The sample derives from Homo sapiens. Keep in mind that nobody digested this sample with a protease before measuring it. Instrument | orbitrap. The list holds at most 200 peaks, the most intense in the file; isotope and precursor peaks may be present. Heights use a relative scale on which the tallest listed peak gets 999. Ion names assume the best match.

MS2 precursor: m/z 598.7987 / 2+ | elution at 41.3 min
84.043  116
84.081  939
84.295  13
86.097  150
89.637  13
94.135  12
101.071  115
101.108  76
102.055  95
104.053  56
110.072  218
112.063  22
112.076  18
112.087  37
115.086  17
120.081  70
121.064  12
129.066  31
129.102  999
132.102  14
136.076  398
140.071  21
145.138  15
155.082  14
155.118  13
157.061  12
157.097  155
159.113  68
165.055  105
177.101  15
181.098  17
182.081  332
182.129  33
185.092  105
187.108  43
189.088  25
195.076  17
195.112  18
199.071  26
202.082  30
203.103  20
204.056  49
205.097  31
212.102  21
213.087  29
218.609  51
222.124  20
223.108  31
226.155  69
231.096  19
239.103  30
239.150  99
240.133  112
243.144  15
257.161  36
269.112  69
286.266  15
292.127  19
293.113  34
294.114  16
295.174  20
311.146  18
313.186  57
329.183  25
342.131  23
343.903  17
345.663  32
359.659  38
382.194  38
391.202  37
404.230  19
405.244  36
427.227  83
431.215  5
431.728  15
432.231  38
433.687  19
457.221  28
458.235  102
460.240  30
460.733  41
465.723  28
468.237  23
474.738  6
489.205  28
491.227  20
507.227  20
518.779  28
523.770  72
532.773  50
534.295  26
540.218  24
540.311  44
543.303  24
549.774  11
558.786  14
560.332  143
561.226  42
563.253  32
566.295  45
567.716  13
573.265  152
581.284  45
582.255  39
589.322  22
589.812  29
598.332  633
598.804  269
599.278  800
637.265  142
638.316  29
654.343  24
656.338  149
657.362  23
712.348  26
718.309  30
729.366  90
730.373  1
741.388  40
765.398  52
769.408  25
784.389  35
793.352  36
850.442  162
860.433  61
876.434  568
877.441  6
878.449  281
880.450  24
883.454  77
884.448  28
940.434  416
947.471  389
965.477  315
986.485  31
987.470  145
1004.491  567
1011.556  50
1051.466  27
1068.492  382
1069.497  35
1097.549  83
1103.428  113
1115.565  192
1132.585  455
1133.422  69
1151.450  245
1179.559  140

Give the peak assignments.
182.081 -> y1 | 239.103 -> y2 | 637.265 -> y6 | 940.434 -> y8 | 1068.492 -> y9 | 257.161 -> b2 | 404.230 -> b3 | 560.332 -> b4 | 573.265 -> y6-CH4SO | 729.366 -> y7-CH4SO | 876.434 -> y8-CH4SO | 1004.491 -> y9-CH4SO | 1051.466 -> y9-NH3 | 239.150 -> b2-H2O | 240.133 -> b2-NH3 | 543.303 -> b4-NH3 | 883.454 -> b7-H2O | 101.108 -> a1 | 84.043 -> imm Q-NH3 | 84.081 -> imm K-NH3 | 101.071 -> imm Q | 104.053 -> imm M | 112.087 -> imm R-NH3 | 120.081 -> imm F | 136.076 -> imm Y | 730.373 -> y7-CH4SO iso1 | 877.441 -> y8-CH4SO iso1 | 1069.497 -> y9 iso1

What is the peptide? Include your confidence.
KQFRPPM[Oxidation]GGY [secure]
Likely co-fragmented peptide: SPKNIGGSHSVL (2+, m/z 598.33): 132.102 -> y1 | 185.092 -> b2 | 313.186 -> b3 | 427.227 -> b4 | 540.311 -> b5 | 656.338 -> y7 | 741.388 -> b8 | 878.449 -> b9 | 965.477 -> b10 | 1011.556 -> y10